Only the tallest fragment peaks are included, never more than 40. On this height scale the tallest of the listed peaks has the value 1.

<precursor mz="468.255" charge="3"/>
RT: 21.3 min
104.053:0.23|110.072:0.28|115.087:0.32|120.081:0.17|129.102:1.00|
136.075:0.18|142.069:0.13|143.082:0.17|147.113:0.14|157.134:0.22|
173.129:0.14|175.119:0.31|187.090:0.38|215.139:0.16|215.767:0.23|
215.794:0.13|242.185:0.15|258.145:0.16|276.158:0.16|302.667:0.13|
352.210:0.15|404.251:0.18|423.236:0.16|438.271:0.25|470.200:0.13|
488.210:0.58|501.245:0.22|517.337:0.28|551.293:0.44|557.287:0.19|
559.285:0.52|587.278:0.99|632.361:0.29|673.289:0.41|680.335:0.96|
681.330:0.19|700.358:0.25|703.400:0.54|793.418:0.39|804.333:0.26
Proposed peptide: ERDSVLADLKEK (confidence 99%)
Modified residues: none
Monoisotopic mass: 1401.7464 Da
Matched intensity: 43%
Bond coverage: 8 of 11
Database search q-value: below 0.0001
Protein: alanine transaminase (EmuJ_000317500, A0A068XV98)
Location: 412-423
Measured neutral mass: 1401.743 Da
Order taken from the database: E1-S4
Explained peaks: 147.113 y1+ | 276.158 y2+ | 404.251 y3+ | 517.337 y4+ | 632.361 y5+ | 703.400 y6+ | 488.210 b4+ | 587.278 b5+ | 700.358 b6+ | 129.102 y1-H2O+ | 258.145 y2-H2O+ | 470.200 b4-H2O+ | 559.285 a5+

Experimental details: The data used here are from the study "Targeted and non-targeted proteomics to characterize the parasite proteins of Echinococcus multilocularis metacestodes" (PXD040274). Sample: Echinococcus multilocularis. Sample conditions: material: metacestode vesicle tissue; method: nanoLC C18, Q Exactive, data-dependent label-free. The peptides result from digestion with trypsin. These are HCD spectra.